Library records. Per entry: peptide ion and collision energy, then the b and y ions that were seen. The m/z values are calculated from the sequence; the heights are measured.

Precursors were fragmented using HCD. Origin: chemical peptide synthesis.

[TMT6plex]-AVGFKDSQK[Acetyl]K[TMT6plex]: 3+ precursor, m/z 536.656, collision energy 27
273.694 ... 150 (y2++); 337.724 ... 210 (y3++); 376.276 ... 949 (y1); 381.240 ... 320 (y4++); 424.247 ... 60 (b6++); 438.753 ... 60 (y5++); 531.793 ... 220 (b8++); 546.381 ... 999 (y2)
616.845 ... 140 (b9++); 674.440 ... 320 (y3); 732.461 ... 90 (b5); 761.472 ... 130 (y4); 847.488 ... 170 (b6); 876.499 ... 160 (y5); 934.520 ... 60 (b7); 1062.578 ... 50 (b8)

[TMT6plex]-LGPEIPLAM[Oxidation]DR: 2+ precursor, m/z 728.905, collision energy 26
175.119 ... 799 (y1); 343.254 ... 999 (b1); 400.276 ... 599 (b2); 626.371 ... 599 (b4); 718.355 ... 400 (y6); 739.455 ... 999 (b5); 831.439 ... 200 (y7); 949.592 ... 200 (b7)
1057.535 ... 200 (y9); 1114.556 ... 599 (y10); 1282.691 ... 400 (b10)

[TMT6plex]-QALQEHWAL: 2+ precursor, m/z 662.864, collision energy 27
358.229 ... 30 (b1); 389.218 ... 90 (y3); 429.266 ... 20 (b2); 468.759 ... 999 (b6++); 526.277 ... 60 (y4); 542.350 ... 40 (b3); 561.798 ... 879 (b7++); 597.317 ... 959 (b8++)
655.320 ... 20 (y5); 670.409 ... 70 (b4); 799.451 ... 190 (b5); 936.510 ... 170 (b6)

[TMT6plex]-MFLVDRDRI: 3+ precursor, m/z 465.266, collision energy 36
280.169 ... 999 (y4++); 288.203 ... 50 (y2); 337.683 ... 20 (y5++); 361.211 ... 110 (b1); 387.217 ... 10 (y6++); 403.230 ... 10 (y3); 443.759 ... 20 (y7++); 508.279 ... 210 (b2)
517.293 ... 50 (y8++); 553.797 ... 40 (b7++); 559.331 ... 10 (y4); 621.363 ... 150 (b3); 720.432 ... 30 (b4); 835.459 ... 110 (b5)

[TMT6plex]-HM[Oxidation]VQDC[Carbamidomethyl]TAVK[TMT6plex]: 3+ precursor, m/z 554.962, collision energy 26
257.636 ... 70 (b2++); 307.170 ... 160 (b3++); 371.199 ... 370 (b4++); 376.276 ... 829 (y1); 428.713 ... 729 (b5++); 475.344 ... 999 (y2); 508.728 ... 430 (b6++); 514.265 ... 180 (b2)
546.381 ... 899 (y3); 559.252 ... 370 (b7++); 594.771 ... 380 (b8++); 613.333 ... 250 (b3); 644.305 ... 70 (b9++); 647.429 ... 500 (y4); 741.392 ... 150 (b4); 807.460 ... 200 (y5)
856.418 ... 160 (b5); 922.487 ... 250 (y6)

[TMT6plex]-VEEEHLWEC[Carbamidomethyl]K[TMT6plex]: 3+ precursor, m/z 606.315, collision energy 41
329.239 ... 100 (b1); 376.276 ... 170 (y1); 427.216 ... 370 (b5++); 458.281 ... 150 (b2); 483.758 ... 10 (b6++); 536.306 ... 310 (y2); 587.324 ... 360 (b3); 641.319 ... 10 (b8++)
665.349 ... 280 (y3); 716.366 ... 999 (b4); 851.428 ... 260 (y4); 853.425 ... 150 (b5); 964.512 ... 60 (y5); 966.509 ... 20 (b6)

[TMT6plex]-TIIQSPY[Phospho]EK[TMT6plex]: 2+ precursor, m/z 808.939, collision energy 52
331.218 ... 999 (b1); 376.276 ... 160 (y1); 444.302 ... 360 (b2); 505.318 ... 50 (y2); 557.386 ... 100 (b3); 685.445 ... 30 (b4); 845.401 ... 10 (y4)

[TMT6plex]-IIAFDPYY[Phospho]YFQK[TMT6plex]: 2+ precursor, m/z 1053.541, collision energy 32
343.254 ... 799 (b1); 376.276 ... 450 (y1); 456.338 ... 559 (b2); 504.334 ... 210 (y2); 527.375 ... 470 (b3); 651.403 ... 150 (y3); 659.310 ... 30 (y7++); 674.444 ... 180 (b4)
789.471 ... 999 (b5); 814.466 ... 110 (y4); 1049.587 ... 20 (b7); 1057.496 ... 50 (y5); 1317.612 ... 250 (y7); 1432.639 ... 30 (y8); 1579.707 ... 20 (y9); 1650.744 ... 20 (y10)
1763.828 ... 10 (y11)

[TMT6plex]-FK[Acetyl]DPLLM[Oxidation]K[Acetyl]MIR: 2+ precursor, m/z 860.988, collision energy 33
175.119 ... 110 (y1); 288.203 ... 20 (y2); 377.239 ... 150 (b1); 419.243 ... 20 (y3); 436.758 ... 10 (b5++); 493.300 ... 20 (b6++); 547.344 ... 120 (b2); 566.817 ... 10 (b7++)
589.349 ... 30 (y4); 651.870 ... 20 (b8++); 662.371 ... 999 (b3); 759.424 ... 20 (b4); 849.469 ... 10 (y6); 872.508 ... 70 (b5); 985.592 ... 70 (b6); 1059.605 ... 260 (y8)
1132.627 ... 20 (b7); 1174.632 ... 20 (y9); 1344.738 ... 20 (y10); 1433.773 ... 10 (b9)

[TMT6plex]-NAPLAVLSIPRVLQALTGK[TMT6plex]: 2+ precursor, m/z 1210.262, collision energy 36
344.213 ... 624 (b1); 376.276 ... 125 (y1); 415.250 ... 999 (b2); 433.297 ... 250 (y2); 534.345 ... 250 (y3); 625.387 ... 250 (b4); 696.424 ... 500 (b5); 718.466 ... 125 (y5)
795.493 ... 500 (b6); 908.577 ... 250 (b7); 995.609 ... 250 (b8); 1003.140 ... 500 (y17++); 1038.659 ... 375 (y18++); 1311.831 ... 375 (y10); 1511.947 ... 250 (y12); 1625.031 ... 250 (y13)

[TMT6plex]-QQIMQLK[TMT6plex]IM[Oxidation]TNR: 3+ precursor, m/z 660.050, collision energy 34
175.119 ... 599 (y1); 289.162 ... 200 (y2); 358.229 ... 400 (b1); 486.287 ... 400 (b2); 599.371 ... 400 (b3); 664.910 ... 999 (b7++); 721.452 ... 400 (b8++); 730.412 ... 200 (b4)
858.471 ... 200 (b5)

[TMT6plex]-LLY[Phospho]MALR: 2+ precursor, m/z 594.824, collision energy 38
175.119 ... 999 (y1); 288.203 ... 170 (y2); 343.254 ... 509 (b1); 359.240 ... 60 (y3); 456.338 ... 400 (b2); 490.281 ... 60 (y4); 699.368 ... 270 (b3); 733.310 ... 120 (y5)
830.409 ... 420 (b4); 846.394 ... 240 (y6); 901.446 ... 509 (b5); 1014.530 ... 210 (b6)

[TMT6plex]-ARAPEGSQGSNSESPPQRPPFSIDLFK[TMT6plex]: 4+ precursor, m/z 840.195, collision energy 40
229.158 ... 130 (b2++); 264.676 ... 40 (b3++); 301.207 ... 100 (b1); 376.276 ... 979 (y1); 377.724 ... 210 (b5++); 406.235 ... 90 (b6++); 449.751 ... 160 (b7++); 457.308 ... 180 (b2)
513.780 ... 330 (b8++); 523.344 ... 519 (y2); 528.346 ... 60 (b3); 542.291 ... 310 (b9++); 585.807 ... 310 (b10++); 591.008 ... 70 (y13+++); 636.428 ... 869 (y3); 642.828 ... 729 (b11++)
646.876 ... 350 (y9++); 686.344 ... 340 (b12++); 689.345 ... 160 (b18+++); 724.927 ... 80 (y10++); 750.866 ... 699 (b13++); 751.455 ... 280 (y4); 754.441 ... 260 (b5); 794.382 ... 549 (b14++)
811.462 ... 100 (b6); 837.482 ... 529 (y12++); 864.539 ... 130 (y5); 886.009 ... 999 (y13++); 891.434 ... 60 (b16++); 898.494 ... 150 (b7); 908.118 ... 210 (b24+++); 929.525 ... 689 (y14++)
951.571 ... 230 (y6); 955.464 ... 90 (b17++); 994.046 ... 200 (y15++); 1026.553 ... 120 (b8); 1033.514 ... 120 (b18++); 1037.562 ... 230 (y16++); 1083.574 ... 120 (b9); 1094.584 ... 170 (y17++)
1098.640 ... 100 (y7); 1138.100 ... 90 (y18++); 1166.610 ... 190 (y19++); 1170.606 ... 110 (b10); 1195.692 ... 200 (y8); 1284.649 ... 140 (b11); 1292.745 ... 589 (y9); 1361.673 ... 230 (b24++)
1500.724 ... 110 (b13); 1587.756 ... 90 (b14)